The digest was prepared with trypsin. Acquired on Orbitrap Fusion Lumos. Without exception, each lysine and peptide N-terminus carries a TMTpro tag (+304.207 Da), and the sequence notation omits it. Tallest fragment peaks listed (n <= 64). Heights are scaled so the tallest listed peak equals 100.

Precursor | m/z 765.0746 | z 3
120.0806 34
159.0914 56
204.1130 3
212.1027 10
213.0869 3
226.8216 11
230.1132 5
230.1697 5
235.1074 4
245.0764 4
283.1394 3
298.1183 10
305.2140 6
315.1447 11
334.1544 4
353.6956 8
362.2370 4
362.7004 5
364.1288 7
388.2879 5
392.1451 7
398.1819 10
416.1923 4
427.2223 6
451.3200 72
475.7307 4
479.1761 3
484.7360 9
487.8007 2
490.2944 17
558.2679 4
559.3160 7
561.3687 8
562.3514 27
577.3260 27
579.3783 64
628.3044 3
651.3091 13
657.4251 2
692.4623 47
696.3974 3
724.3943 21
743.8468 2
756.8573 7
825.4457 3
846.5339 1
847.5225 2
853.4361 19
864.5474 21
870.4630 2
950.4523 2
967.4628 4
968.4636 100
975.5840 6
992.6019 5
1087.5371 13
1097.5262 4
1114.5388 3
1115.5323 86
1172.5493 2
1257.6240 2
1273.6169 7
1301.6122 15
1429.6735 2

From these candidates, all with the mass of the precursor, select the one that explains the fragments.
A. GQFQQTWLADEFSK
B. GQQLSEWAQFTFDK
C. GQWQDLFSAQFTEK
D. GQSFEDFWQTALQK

Answer: D
Matched fragment ions of the b and y series: 3 for A, 3 for B, 3 for C and 14 for D.

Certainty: confident, 99%
Marked peaks: 120.0806 (immonium F), 159.0914 (immonium W), 212.1027 (int(QT-H2O)), 230.1132 (int(QT)), 235.1074 (int(SF)), 245.0764 (int(ED)), 305.2140 (tag ion), 315.1447 (int(WQ)), 334.1544 (int(FW)), 362.2370 (b1), 392.1451 (int(FED)), 398.1819 (int(WQT-H2O)), 416.1923 (int(WQT)), 451.3200 (y1), 479.1761 (int(SFED)), 487.8007 (y6-H2O++), 490.2944 (b2), 559.3160 (b3-H2O), 561.3687 (y2-H2O), 562.3514 (y2-NH3), 577.3260 (b3), 579.3783 (y2), 692.4623 (y3), 696.3974 (a4), 724.3943 (b4), 825.4457 (a5), 846.5339 (y5-H2O), 847.5225 (y5-NH3), 853.4361 (b5), 864.5474 (y5), 950.4523 (b6-H2O), 968.4636 (b6), 975.5840 (y6-NH3), 992.6019 (y6), 1087.5371 (a7), 1097.5262 (b7-H2O), 1115.5323 (b7), 1273.6169 (a8), 1301.6122 (b8), 1429.6735 (b9)